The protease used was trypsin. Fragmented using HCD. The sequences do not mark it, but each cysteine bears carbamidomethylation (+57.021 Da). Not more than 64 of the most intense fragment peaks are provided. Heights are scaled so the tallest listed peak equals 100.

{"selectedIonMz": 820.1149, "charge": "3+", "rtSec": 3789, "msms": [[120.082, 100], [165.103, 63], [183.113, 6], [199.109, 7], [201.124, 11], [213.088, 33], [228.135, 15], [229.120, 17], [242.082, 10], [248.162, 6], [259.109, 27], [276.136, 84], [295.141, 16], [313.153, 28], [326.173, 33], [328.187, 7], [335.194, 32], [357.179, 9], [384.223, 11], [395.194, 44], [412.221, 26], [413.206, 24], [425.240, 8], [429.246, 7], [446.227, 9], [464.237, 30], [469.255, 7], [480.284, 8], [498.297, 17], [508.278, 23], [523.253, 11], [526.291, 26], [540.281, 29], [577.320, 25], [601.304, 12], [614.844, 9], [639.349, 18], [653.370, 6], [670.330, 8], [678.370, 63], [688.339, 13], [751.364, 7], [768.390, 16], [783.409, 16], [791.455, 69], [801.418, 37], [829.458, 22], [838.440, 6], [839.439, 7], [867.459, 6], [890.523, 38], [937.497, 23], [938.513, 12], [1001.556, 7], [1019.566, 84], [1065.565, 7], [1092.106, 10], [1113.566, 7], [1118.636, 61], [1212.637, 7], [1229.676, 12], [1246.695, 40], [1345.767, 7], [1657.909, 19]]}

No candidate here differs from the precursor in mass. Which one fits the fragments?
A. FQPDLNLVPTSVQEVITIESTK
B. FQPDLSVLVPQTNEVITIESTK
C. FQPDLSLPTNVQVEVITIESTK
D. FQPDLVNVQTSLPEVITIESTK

Option C. Per candidate, the matched b and y ions number 13 for A, 12 for B, 20 for C and 12 for D.

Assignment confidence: 0.99
Matched peaks:
ion	m/z
y2 +TK	248.162
y3 +S	335.194
y4 +E	464.237
y5 +I	577.320
y6 +T	678.370
y7 +I	791.455
y8 +V	890.523
y9 +E	1019.566
y10 +V	1118.636
y11 +Q	1246.695
y12 +V	1345.767
y15 +PTN	1657.909
y15++	829.458
y20++	1092.106
b2 +FQ	276.136
b5 +PDL	601.304
b6 +S	688.339
b7 +L	801.418
b10 +PTN	1113.566
b11 +V	1212.637
y4-H2O	446.227
y9-H2O	1001.556
y11-NH3	1229.676
y11-H2O++	614.844
b2-NH3	259.109
b7-H2O	783.409
LS-H2O internal	183.113
PT internal	199.109
LS internal	201.124
PD internal	213.088
VQ internal	228.135
DL internal	229.120
PTN-H2O internal	295.141
PTN internal	313.153
PDL internal	326.173
VEV internal	328.187
QVE internal	357.179
PTNV internal	412.221
PDLS internal	413.206
PDLSL internal	526.291
PTNVQ internal	540.281
PTNVQV internal	639.349
imm F	120.082